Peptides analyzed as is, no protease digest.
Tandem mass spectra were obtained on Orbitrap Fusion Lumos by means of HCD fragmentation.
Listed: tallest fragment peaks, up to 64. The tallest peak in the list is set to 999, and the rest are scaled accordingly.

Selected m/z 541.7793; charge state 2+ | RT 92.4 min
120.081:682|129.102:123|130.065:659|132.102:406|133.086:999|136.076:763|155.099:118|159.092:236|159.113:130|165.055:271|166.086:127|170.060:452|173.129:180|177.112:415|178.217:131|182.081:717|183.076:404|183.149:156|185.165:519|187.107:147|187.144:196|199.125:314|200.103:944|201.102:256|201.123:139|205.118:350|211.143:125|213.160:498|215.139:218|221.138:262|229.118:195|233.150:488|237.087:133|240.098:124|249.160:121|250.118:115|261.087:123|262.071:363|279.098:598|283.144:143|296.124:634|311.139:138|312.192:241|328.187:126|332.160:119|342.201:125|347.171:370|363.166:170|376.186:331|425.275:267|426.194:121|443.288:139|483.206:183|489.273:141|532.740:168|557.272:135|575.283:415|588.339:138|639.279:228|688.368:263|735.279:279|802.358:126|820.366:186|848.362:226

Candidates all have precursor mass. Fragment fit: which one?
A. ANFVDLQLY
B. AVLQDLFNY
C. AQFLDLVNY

Choice C (AQFLDLVNY). How many b and y ions match? 1 for A, 2 for B and 6 for C.

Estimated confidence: 99%
Annotated peaks: 120.081: immonium F; 136.076: immonium Y; 182.081: y1; 183.076: b2-NH3; 200.103: b2; 279.098: y2-NH3; 296.124: y2; 328.187: internal-DLV; 342.201: internal-LDL; 347.171: b3; 376.186: internal-FLD; 489.273: internal-FLDL; 557.272: b5-H2O; 575.283: b5; 688.368: b6